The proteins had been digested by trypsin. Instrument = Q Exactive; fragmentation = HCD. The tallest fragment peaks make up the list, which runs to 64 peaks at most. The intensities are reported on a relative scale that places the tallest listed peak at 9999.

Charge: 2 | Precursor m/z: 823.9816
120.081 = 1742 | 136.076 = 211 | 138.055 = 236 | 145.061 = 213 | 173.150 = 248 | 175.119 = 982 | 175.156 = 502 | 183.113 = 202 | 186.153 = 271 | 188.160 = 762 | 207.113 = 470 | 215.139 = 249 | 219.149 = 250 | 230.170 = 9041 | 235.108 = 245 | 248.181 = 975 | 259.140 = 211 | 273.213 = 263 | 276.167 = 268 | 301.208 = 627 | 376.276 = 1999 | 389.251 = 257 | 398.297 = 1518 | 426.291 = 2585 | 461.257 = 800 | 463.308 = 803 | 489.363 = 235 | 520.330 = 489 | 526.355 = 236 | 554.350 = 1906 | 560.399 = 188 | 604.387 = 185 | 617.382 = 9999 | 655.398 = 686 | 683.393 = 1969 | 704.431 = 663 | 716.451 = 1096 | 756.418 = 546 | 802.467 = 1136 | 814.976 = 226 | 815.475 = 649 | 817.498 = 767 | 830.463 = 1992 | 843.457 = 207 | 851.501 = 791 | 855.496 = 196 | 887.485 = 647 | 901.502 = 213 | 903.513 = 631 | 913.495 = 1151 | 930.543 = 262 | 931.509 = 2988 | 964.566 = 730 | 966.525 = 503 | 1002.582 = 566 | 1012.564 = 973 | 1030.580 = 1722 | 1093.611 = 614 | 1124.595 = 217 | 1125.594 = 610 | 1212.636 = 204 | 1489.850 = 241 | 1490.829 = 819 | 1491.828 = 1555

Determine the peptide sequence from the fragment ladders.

Neutral mass 1645.949 Da (precursor m/z 823.9816, 2+).

y ladder from the C-terminus, baseline water + proton = 19.018:
y1 376.276: +357.258 = K(+229.16)
y2 463.308: +87.032 = S
y3 520.330: +57.022 = G
y4 617.382: +97.052 = P
y5 716.451: +99.069 = V
y6 817.498: +101.047 = T
y7 964.566: +147.068 = F
y8 1093.611: +129.045 = E
Gap between the last y ion and the whole peptide (MH+): 553.34 = a stretch that the mass alone does not identify

b series | from N-terminus | start H+ (1.007):
b2 426.291: +425.284 = possibly P + V, after taking off the terminal +229.16 (order not shown)
b3 554.350: +128.059 = Q
b4 683.393: +129.043 = E
b5 830.463: +147.070 = F
b6 931.509: +101.046 = T
b7 1030.580: +99.071 = V

From these steps alone: <gap 425.284>QEFTVPGSK[TMT6plex].

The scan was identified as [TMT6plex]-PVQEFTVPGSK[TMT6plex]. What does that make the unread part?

425.284 = [TMT6plex]-PV (calculated 425.284)
The whole peptide comes to 1645.945 Da, against 1645.949 measured.

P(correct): 99%
Assignments: 120.081 immonium F | 145.061 internal GS | 230.170 tag ion | 376.276 y_1 | 398.297 a_2 | 426.291 b_2 | 463.308 y_2 | 520.330 y_3 | 526.355 a_3 | 554.350 b_3 | 617.382 y_4 | 655.398 a_4 | 683.393 b_4 | 716.451 y_5 | 802.467 a_5 | 814.976 p-H2O++ | 817.498 y_6 | 830.463 b_5 | 903.513 a_6 | 913.495 b_6-H2O | 931.509 b_6 | 964.566 y_7 | 1002.582 a_7 | 1012.564 b_7-H2O | 1030.580 b_7 | 1093.611 y_8